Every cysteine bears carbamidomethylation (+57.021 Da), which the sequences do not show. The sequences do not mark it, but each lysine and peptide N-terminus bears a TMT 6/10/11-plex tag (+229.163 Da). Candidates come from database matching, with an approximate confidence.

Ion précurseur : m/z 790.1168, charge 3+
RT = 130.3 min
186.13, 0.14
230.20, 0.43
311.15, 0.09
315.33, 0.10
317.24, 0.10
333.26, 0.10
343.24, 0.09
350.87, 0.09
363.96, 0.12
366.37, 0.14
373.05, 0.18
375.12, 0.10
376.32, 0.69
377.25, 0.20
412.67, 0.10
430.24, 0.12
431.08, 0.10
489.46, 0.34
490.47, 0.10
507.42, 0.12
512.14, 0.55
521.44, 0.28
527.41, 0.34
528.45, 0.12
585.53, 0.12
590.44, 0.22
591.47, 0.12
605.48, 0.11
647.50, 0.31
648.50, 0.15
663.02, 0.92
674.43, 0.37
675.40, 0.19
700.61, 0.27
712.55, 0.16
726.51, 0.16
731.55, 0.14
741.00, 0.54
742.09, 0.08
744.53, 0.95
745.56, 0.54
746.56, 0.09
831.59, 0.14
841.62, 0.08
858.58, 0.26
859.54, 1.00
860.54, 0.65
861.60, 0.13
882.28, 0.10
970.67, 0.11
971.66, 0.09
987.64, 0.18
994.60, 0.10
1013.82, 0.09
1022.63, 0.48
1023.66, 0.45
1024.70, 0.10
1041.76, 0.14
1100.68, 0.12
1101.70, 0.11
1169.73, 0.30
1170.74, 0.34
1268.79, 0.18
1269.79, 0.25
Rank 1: SPLFGQYFVLENPGTIK, 0.99
Modifications: only the fixed ones
Theoretical neutral mass: 2367.3244 Da
Precursor mass error: +1.8 ppm
Bond coverage: 15 of 16
Organism: Homo sapiens
Interpreted peaks:
186.13, 0.14 (?)
230.20, 0.43 (?)
311.15, 0.09 (?)
315.33, 0.10 (?)
317.24, 0.10 (b1)
333.26, 0.10 (?)
343.24, 0.09 (?)
350.87, 0.09 (?)
363.96, 0.12 (?)
366.37, 0.14 (?)
373.05, 0.18 (y5(2+))
375.12, 0.10 (?)
376.32, 0.69 (y1)
377.25, 0.20 (y1+i)
412.67, 0.10 (?)
430.24, 0.12 (?)
431.08, 0.10 (?)
489.46, 0.34 (y2)
490.47, 0.10 (y2+i)
507.42, 0.12 (?)
512.14, 0.55 (?)
521.44, 0.28 (?)
527.41, 0.34 (b3)
528.45, 0.12 (b3+i)
585.53, 0.12 (b8(2+))
590.44, 0.22 (y3)
591.47, 0.12 (?)
605.48, 0.11 (?)
647.50, 0.31 (y4)
648.50, 0.15 (y4+i)
663.02, 0.92 (?)
674.43, 0.37 (b4)
675.40, 0.19 (b4+i)
700.61, 0.27 (?)
712.55, 0.16 (?)
726.51, 0.16 (y5-H2O)
731.55, 0.14 (b5)
741.00, 0.54 (?)
742.09, 0.08 (?)
744.53, 0.95 (y5)
745.56, 0.54 (y5+i)
746.56, 0.09 (?)
831.59, 0.14 (a6)
841.62, 0.08 (b6-H2O or y6-NH3)
858.58, 0.26 (y6)
859.54, 1.00 (b6)
860.54, 0.65 (b6+i)
861.60, 0.13 (?)
882.28, 0.10 (?)
970.67, 0.11 (?)
971.66, 0.09 (?)
987.64, 0.18 (y7)
994.60, 0.10 (a7)
1013.82, 0.09 (?)
1022.63, 0.48 (b7)
1023.66, 0.45 (?)
1024.70, 0.10 (?)
1041.76, 0.14 (?)
1100.68, 0.12 (y8)
1101.70, 0.11 (?)
1169.73, 0.30 (b8)
1170.74, 0.34 (?)
1268.79, 0.18 (b9)
1269.79, 0.25 (?)

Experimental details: Organism: Homo sapiens. Digested with trypsin. MS2 spectra: HCD, acquired on Orbitrap Fusion. Fragments were measured at unit resolution, so match them within 0.5 m/z.